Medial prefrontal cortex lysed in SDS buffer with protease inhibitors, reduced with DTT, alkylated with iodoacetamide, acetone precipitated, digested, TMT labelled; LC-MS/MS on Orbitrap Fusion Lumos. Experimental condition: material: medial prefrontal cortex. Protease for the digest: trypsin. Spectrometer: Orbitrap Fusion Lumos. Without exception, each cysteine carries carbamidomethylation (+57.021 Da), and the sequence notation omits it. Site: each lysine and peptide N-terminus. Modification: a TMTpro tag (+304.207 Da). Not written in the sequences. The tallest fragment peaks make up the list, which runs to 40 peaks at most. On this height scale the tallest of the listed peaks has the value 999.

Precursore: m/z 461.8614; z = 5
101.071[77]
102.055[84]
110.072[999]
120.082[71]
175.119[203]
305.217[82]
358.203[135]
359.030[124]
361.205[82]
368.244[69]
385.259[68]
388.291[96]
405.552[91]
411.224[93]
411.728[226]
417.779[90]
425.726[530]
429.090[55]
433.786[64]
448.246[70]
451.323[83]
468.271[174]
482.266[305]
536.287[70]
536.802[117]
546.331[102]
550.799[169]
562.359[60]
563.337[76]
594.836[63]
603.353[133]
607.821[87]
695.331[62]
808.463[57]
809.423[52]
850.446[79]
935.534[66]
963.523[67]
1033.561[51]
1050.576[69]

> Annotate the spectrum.
m/z 175.119: y1 +R
m/z 368.244: y3²⁺ +QK
m/z 417.779: y4²⁺ +V
m/z 546.331: y6²⁺ +QE
m/z 603.353: y7²⁺ +N
m/z 361.205: b3²⁺ +RME
m/z 850.446: b4 +E
m/z 425.726: b4²⁺
m/z 963.523: b5 +L
m/z 482.266: b5²⁺
m/z 550.799: b6²⁺ +H
m/z 607.821: b7²⁺ +N
m/z 405.552: b7³⁺
m/z 594.836: y7-NH3²⁺
m/z 935.534: a5
m/z 101.071: imm(Q)
m/z 102.055: imm(E)
m/z 110.072: imm(H)
m/z 305.217: intact tag

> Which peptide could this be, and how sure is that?
1) RMEELHNQEVQKR, probability 99%

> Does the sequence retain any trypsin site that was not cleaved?
After R1 and K12; 2 in total.

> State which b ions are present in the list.
b3, b4, b5, b6 and b7.